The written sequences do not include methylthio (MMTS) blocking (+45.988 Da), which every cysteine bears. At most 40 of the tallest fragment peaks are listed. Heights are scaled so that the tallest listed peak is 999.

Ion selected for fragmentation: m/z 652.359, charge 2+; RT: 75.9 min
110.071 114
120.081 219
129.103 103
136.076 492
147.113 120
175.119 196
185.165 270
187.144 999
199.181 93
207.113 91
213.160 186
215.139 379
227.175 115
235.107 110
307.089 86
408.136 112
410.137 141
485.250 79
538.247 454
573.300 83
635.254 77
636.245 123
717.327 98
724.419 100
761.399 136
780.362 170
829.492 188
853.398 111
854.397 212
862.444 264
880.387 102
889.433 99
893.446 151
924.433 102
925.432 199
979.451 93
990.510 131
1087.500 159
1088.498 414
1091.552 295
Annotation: 175.119 is y1, 485.250 is y3, 761.399 is y5, 862.444 is y6, 990.510 is y7, 1091.552 is y8, 213.160 is b2, 185.165 is a2, 120.081 is imm(F), 136.076 is imm(Y)
Interpretation: VLTQTYIFYR - 99%
Calculated mass: 1302.6972 Da
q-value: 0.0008
Organism: Rattus norvegicus
Observed mass: 1302.703 Da
Order not fixed by the main ion series: V1-L2, Y6-I7, F8-Y9

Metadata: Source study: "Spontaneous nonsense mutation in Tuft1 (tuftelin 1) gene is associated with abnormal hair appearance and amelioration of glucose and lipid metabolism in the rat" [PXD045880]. Species of origin: Rattus norvegicus. Experimental condition: strain: BXH6 recombinant inbred; material: liver; genotype: wild type. Enzyme used for proteolysis: trypsin. The instrument was Orbitrap Exploris 480, and the fragmentation method was HCD.